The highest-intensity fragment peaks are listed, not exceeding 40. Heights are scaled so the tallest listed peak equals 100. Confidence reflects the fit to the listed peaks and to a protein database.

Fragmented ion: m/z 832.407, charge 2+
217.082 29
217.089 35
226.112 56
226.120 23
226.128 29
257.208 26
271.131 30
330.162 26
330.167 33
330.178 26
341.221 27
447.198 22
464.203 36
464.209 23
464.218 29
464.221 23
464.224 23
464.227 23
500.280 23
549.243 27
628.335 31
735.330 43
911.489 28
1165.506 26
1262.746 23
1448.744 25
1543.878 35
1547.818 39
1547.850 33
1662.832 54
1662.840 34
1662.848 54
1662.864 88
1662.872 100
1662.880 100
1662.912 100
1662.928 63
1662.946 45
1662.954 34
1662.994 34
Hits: {"SELVQAVSDPSSPQYG": 0.90}
Molecular formula: C71H110N18O28 | Calculated mass: 1662.7737 Da | Matched intensity: 12% | Bonds covered: 5 of 15 | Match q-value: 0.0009 | Protein's organism: Homo sapiens
Ions assigned: b2 217.082 | b3 330.167 | y4-17 447.198 | y4 464.218 | b6 628.335 | y7 735.330

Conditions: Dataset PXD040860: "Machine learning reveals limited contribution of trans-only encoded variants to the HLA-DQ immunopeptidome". Sample organism: Homo sapiens. Recorded for this sample: run type: fraction series; strain: IHW09063; material: HLA-homozygous B lymphoblastoid cells; medium: RPMI with 15% fetal bovine serum and sodium pyruvate; extract: HLA-DQ-bound peptides (SPVL3 antibody affinity eluate); fraction: RP-HPLC fraction 20. Protease digestion: not performed. Acquisition was done on TripleTOF 5600.